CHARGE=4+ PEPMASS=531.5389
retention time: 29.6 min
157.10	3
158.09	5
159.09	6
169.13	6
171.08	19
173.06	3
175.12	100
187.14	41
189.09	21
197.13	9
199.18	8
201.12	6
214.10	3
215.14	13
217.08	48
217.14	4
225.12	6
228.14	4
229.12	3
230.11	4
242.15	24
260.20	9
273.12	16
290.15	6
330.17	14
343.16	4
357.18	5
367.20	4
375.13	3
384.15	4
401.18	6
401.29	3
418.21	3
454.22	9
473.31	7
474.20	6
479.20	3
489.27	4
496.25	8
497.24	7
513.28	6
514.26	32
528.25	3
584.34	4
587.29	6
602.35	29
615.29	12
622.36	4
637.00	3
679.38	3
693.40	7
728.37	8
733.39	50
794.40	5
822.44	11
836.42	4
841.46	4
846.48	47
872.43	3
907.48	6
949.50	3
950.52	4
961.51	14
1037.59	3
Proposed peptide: TITGFQTHVTPVLLSHTDR (prob. 0.90)
Elemental formula: C94H151N27O29
Explained intensity: 30%
Cleavages seen: 8 of 18
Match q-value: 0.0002
Observed mass: 2122.126 Da
Residues the ladder does not order: T1-I2, T3-T10, P11-V12, H16-T17
Fragment annotation: 158.09 (y1-NH3); 175.12 (y1); 187.14 (a2); 197.13 (b2-H2O); 215.14 (b2); 273.12 (y2-NH3); 290.15 (y2); 528.25 (y4); 615.29 (y5); 637.00 (y17 3+); 728.37 (y6); 841.46 (y7); 1037.59 (y9)
Apparently also in the isolation window: TDLMENVIK, charge 2, m/z 531.78; its peaks: 217.08 (b2); 260.20 (y2); 330.17 (b3); 473.31 (y4); 602.35 (y5); 733.39 (y6); 846.48 (y7); 961.51 (y8)

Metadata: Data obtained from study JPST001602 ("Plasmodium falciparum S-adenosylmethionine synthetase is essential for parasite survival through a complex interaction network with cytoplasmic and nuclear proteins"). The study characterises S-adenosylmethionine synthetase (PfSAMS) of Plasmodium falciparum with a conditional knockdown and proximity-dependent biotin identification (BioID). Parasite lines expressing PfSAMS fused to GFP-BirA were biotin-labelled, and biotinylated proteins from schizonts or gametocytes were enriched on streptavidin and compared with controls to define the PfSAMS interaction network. The sample: organism: Plasmodium falciparum; strain: NF54; extract: streptavidin pull-down of biotinylated proteins; method: nanoLC-MS/MS Orbitrap Exploris 480 DDA positive mode. Digested with trypsin. Fragmentation mode: HCD.